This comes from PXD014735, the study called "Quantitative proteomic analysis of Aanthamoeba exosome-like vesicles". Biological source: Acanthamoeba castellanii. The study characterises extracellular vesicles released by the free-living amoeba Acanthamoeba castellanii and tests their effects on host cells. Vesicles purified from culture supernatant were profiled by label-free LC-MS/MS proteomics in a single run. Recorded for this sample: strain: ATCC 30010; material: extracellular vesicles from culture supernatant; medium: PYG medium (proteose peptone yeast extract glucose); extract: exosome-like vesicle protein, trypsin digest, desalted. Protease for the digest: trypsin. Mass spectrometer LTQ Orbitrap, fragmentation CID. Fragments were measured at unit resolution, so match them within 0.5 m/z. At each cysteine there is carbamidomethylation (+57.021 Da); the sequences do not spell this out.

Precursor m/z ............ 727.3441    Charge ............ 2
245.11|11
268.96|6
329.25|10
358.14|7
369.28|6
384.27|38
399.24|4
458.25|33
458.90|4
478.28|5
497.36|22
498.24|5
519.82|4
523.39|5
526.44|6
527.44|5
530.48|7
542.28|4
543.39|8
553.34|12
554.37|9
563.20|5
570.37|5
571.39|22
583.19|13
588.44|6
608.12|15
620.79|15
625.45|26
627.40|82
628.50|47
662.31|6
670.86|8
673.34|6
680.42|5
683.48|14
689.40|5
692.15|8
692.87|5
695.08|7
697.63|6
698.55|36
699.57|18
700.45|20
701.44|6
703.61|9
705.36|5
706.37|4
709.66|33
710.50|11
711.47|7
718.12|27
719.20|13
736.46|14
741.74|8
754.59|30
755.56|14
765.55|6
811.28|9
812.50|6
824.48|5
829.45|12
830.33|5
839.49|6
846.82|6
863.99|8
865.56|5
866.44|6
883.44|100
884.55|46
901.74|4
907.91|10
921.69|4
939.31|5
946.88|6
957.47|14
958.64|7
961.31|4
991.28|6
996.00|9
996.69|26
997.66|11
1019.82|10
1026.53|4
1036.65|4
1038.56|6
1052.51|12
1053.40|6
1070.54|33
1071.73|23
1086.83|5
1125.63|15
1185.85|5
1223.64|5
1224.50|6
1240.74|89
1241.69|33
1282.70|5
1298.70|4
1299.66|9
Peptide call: NVDEIEEQIDLH
Confidence: 99%
Chemical formula: C61H96N16O25
Precursor error: +0.3 ppm
Cleavages seen: 9 of 11
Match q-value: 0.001
Taxon: Acanthamoeba castellanii
Cleavage: one end was not made by the enzyme
Residues whose order the peaks leave open: N1-V2, D10-L11
Annotation: 384.27 (y3); 497.36 (y4); 625.45 (y5); 754.59 (y6); 883.44 (y7); 996.69 (y8); 1125.63 (y9); 1240.74 (y10); 620.79 (y10 2+); 329.25 (b3); 458.25 (b4); 571.39 (b5); 700.45 (b6); 829.45 (b7); 957.47 (b8); 1070.54 (b9); 1298.70 (b11); 736.46 (y6-H2O); 865.56 (y7-H2O); 866.44 (y7-NH3); 1223.64 (y10-NH3); 553.34 (b5-H2O); 683.48 (b6-NH3); 1052.51 (b9-H2O); 543.39 (a5); 498.24 (y4 iso1); 701.44 (b6 iso1); 755.56 (y6 iso1); 830.33 (b7 iso1); 884.55 (y7 iso1); 958.64 (b8 iso1); 997.66 (y8 iso1); 1053.40 (b9-H2O iso1); 1071.73 (b9 iso1); 1241.69 (y10 iso1)